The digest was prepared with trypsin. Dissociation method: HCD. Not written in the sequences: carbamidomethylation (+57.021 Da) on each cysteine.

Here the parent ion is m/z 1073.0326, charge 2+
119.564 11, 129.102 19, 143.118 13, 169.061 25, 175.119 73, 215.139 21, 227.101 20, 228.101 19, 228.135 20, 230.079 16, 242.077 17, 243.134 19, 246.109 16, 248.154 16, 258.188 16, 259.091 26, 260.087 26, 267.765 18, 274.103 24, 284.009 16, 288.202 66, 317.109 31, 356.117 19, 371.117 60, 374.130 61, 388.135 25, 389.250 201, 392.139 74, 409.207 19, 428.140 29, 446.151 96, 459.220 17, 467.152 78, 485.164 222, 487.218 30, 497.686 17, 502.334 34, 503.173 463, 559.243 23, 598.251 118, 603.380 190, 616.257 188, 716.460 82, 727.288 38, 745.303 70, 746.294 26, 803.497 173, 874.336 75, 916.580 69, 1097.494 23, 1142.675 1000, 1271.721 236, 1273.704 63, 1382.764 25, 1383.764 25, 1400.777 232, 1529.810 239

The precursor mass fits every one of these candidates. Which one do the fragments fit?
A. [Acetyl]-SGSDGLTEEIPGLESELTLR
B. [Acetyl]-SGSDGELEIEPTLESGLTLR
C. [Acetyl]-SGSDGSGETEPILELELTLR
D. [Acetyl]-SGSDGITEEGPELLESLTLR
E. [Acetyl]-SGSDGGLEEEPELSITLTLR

The answer is E. b and y ions matched in the spectrum: 7 for A, 6 for B, 6 for C, 7 for D and 17 for E.

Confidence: 99%
Fragment assignments:
y1	175.119
y2	288.202
y3	389.250
y4	502.334
y5	603.380
y6	716.460
y7	803.497
y8	916.580
y10	1142.675
y11	1271.721
y13	1529.810
b3	274.103
b5	446.151
b6	503.173
b7	616.257
b8	745.303
b9	874.336
b2-H2O	169.061
b4-H2O	371.117
b5-H2O	428.140
b6-H2O	485.164
b7-H2O	598.251
b8-H2O	727.288
a3	246.109
int IT	215.139
int EP	227.101
int GGL	228.135
int DGG	230.079
int GSD-H2O	242.077
int LE	243.134
int EE	259.091
int GSD	260.087
int GSDG	317.109
int EEE	388.135